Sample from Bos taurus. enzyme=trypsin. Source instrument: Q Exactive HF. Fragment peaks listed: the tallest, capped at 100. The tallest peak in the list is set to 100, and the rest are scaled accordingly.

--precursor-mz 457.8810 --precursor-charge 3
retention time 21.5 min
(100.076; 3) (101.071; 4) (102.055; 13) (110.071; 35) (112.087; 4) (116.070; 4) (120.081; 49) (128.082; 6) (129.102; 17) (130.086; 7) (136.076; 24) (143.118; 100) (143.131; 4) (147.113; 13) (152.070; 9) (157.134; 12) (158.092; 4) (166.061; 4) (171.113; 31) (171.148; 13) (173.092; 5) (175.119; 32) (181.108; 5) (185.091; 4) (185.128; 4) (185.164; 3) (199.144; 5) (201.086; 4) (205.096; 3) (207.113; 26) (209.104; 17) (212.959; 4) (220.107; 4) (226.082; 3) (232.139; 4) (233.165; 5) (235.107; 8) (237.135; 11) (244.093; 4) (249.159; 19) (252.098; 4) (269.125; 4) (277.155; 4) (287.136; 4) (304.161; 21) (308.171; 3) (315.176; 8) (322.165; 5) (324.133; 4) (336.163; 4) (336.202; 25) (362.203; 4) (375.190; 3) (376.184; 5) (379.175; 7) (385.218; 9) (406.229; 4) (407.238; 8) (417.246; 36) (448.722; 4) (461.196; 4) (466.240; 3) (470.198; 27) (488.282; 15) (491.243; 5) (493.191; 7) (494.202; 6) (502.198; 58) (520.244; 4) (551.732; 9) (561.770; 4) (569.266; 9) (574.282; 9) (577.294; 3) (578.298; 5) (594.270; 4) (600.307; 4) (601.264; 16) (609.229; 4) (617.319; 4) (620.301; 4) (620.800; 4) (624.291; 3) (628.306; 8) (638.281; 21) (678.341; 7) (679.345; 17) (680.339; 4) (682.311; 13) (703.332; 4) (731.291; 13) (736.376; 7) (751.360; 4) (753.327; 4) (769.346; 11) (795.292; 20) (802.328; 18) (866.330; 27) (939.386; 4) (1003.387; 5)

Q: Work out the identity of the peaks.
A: y1 = 175.119; y2 = 232.139; y3 = 379.175; y4 = 494.202; y5 = 609.229; y7 = 795.292; y8 = 866.330; y9 = 1003.387; y9^2 = 502.198; y10^2 = 551.732; y11^2 = 601.264; b2 = 171.113; y1-NH3 = 158.092; y3-CH4SO = 315.176; y7-CH4SO = 731.291; y8-CH4SO = 802.328; y9-CH4SO = 939.386; y9-CH4SO^2 = 470.198; y9-H2O^2 = 493.191; y11-CH4SO^2 = 569.266; a2 = 143.118; internal-VHA = 308.171; internal-VVH = 336.202; internal-VVHA = 407.238; immonium E = 102.055; immonium H = 110.071; immonium R-NH3 = 112.087

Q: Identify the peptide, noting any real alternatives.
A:
* AVVVHAGEDDM[+15.9949]GR: 99%

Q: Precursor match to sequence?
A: The calculated m/z equals 457.8822; accordingly, the error equals -2.7 ppm.